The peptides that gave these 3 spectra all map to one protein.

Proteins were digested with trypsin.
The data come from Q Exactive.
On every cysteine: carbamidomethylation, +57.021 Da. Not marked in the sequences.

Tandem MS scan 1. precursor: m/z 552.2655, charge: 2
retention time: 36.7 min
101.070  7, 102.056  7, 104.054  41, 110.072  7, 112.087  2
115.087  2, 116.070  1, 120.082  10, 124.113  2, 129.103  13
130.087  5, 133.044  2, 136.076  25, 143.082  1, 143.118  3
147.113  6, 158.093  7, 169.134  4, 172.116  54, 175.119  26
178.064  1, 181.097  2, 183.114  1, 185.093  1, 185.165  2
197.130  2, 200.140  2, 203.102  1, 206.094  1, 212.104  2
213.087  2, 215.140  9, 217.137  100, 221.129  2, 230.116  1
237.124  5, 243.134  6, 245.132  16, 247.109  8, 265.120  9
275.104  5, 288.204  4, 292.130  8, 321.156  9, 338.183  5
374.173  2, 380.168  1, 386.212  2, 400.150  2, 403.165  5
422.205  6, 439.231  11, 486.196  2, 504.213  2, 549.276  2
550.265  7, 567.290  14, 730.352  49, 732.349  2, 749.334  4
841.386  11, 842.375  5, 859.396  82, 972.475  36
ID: MLEYQTYR
Reliability: 99%
Interpreted peaks: 175.119 = y1; 338.183 = y2; 439.231 = y3; 567.290 = y4; 730.352 = y5; 859.396 = y6; 972.475 = y7; 245.132 = b2; 374.173 = b3; 158.093 = y1-NH3; 321.156 = y2-NH3; 422.205 = y3-NH3; 549.276 = y4-H2O; 550.265 = y4-NH3; 841.386 = y6-H2O; 842.375 = y6-NH3; 217.137 = a2; 212.104 = int(QT-H2O); 215.140 = int(LE-CO); 230.116 = int(QT); 237.124 = int(TY-CO); 243.134 = int(LE); 247.109 = int(TY-H2O); 265.120 = int(TY); 292.130 = int(YQ); 101.070 = imm. Q; 102.056 = imm. E; 104.054 = imm. M; 112.087 = imm. R-NH3; 136.076 = imm. Y

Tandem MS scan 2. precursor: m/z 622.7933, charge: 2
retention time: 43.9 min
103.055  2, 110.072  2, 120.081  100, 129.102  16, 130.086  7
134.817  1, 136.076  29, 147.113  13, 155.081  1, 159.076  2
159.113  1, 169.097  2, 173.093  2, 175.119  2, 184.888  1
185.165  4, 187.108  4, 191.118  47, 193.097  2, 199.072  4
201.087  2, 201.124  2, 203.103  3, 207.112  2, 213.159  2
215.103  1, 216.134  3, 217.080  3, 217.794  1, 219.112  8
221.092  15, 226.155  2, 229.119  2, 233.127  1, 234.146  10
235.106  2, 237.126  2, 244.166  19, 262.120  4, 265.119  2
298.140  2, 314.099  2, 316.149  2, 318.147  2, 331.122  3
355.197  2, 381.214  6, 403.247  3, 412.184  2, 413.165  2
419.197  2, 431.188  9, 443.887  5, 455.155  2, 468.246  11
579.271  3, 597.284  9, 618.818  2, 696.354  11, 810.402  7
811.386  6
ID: AFNTDVESFSK
Reliability: 99%
Interpreted peaks: 147.113 = y1; 234.146 = y2; 381.214 = y3; 468.246 = y4; 597.284 = y5; 696.354 = y6; 811.386 = y7; 219.112 = b2; 129.102 = y1-H2O; 130.086 = y1-NH3; 216.134 = y2-H2O; 579.271 = y5-H2O; 191.118 = a2; 187.108 = int(DV-CO); 199.072 = int(TD-H2O); 201.124 = int(VE-CO); 207.112 = int(SF-CO); 215.103 = int(DV); 217.080 = int(TD); 229.119 = int(VE); 235.106 = int(SF); 262.120 = int(FN); 298.140 = int(TDV-H2O); 316.149 = int(TDV); 331.122 = int(NTD); 120.081 = imm. F

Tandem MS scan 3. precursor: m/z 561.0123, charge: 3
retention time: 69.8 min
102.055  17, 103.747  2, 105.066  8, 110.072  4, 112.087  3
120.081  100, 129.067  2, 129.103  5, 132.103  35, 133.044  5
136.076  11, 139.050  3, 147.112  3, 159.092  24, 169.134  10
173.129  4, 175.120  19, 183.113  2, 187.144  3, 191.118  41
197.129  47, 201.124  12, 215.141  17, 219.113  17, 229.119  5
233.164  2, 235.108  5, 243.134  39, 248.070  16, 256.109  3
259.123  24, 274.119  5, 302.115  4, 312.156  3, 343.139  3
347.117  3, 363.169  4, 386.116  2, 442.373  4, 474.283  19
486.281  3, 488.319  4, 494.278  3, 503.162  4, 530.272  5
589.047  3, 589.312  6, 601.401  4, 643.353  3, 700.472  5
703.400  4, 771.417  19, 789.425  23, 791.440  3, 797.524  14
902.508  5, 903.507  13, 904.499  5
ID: RFPELAGLPVILTVR
Reliability: 99%
Interpreted peaks: 175.120 = y1; 488.319 = y4; 601.401 = y5; 700.472 = y6; 797.524 = y7; 530.272 = b4; 643.353 = b5; 771.417 = b7; 102.055 = imm. E; 112.087 = imm. R-NH3; 120.081 = imm. F
Probable second peptide in the scan: AFLSIDWIR (2+), giving 219.113 = b2; 474.283 = y3; 589.312 = y4; 789.425 = y6; 902.508 = y7

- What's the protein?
  shikimate dehydrogenase (NADP(+)) (FUT82_02890, A0A0B7H2V4, Treponema phagedenis).

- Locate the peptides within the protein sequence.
  RFPELAGLPVILTVR (48-62), AFNTDVESFSK (328-338), MLEYQTYR (473-480).

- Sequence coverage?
  They account for 34 of the protein's 496 residues (7%).